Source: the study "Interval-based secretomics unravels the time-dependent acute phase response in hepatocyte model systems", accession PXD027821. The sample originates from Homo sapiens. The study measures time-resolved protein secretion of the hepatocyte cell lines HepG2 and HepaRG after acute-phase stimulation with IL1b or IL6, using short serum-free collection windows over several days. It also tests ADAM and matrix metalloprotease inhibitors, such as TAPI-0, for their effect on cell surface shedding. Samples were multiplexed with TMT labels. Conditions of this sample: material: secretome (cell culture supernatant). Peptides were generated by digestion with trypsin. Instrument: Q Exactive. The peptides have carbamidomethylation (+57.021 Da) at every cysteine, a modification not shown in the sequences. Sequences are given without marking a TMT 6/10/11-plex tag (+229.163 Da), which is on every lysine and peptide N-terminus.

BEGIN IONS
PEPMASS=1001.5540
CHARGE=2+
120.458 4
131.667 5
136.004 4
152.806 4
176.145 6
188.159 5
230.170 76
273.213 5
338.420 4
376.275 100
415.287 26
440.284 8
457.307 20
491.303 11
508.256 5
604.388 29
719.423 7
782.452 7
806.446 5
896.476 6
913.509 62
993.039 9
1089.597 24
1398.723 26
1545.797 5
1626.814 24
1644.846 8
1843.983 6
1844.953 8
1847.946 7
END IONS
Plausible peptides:
1. ARPFPDGLAEDIDK (confidence 0.90)
PTMs: only the fixed ones | Elemental formula: C84[13C]8H146N20[15N]2O27 | Precursor mass error: -0.1 ppm | Bonds covered: 5 of 13 | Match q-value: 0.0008 | Neutral mass: 2001.093 Da
Explained peaks:
- 376.275: y1
- 230.170: intact tag
- 913.509: b6
- 604.388: y3
- 1398.723: b11
- 1089.597: y8
- 457.307: b2
- 491.303: y2
- 993.039: p-NH3++
- 440.284: b2-NH3
- 896.476: b6-NH3
- 1545.797: y12
- 273.213: a1